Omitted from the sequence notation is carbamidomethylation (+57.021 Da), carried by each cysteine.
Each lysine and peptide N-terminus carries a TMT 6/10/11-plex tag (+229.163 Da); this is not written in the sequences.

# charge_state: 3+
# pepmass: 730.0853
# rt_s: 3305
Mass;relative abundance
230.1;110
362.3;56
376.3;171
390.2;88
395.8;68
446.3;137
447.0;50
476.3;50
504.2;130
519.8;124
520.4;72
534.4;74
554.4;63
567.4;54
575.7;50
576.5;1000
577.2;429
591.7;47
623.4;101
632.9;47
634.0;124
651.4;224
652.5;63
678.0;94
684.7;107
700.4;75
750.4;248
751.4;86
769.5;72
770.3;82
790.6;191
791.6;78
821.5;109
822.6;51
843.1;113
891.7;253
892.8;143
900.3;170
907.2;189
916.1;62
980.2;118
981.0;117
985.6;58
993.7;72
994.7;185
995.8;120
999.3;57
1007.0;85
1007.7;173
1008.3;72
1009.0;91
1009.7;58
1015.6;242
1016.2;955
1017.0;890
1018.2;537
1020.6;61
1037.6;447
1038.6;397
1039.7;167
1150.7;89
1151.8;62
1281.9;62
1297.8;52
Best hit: CNFVATDIFTGKK, secure
Chemical formula: C91[13C]12H165N20[15N]3O26S
Theoretical neutral mass: 2187.2330 Da
Bond coverage: 11 of 12
Protein: Eukaryotic translation initiation factor 5A (PECAL_3P04850, A0A8J2SNG6)
Observed mass: 2187.234 Da
Stretches of unproven order: G11-K12
Annotation: 576.5 -> y6^2 | 1037.6 -> b7 | 891.7 -> y4 | 750.4 -> b4 | 651.4 -> b3 | 790.6 -> y3 | 907.2 -> b12^2 | 376.3 -> y1 | 900.3 -> y12^2 | 892.8 -> y4+i | 446.3 -> y4^2 | 504.2 -> b2 | 634.0 -> y7^2 | 843.1 -> y11^2 | 821.5 -> b5 | 684.7 -> y8^2 | 623.4 -> a3 | 1150.7 -> b8 | 390.2 -> b1 | 751.4 -> b4+i | 791.6 -> y3+i | 769.5 -> y10^2 | 395.8 -> y3^2 | 652.5 -> b3+i | 362.3 -> a1 | 1297.8 -> b9 | 822.6 -> b5+i | 476.3 -> a2

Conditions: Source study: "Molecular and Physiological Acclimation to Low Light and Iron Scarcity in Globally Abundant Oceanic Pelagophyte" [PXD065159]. The analysed material came from Pelagomonas calceolata. Sample details: strain: CCMP1756; material: cells; medium: Aquil synthetic seawater; mixed conditions: iron replete, deplete and resupply at high and low light, day and night, plus pooled reference; fraction: 9. The peptides result from digestion with trypsin. Fragmentation was carried out by CID, with LTQ Orbitrap Velos as the instrument. Fragments were measured at unit resolution, so match them within 0.5 m/z.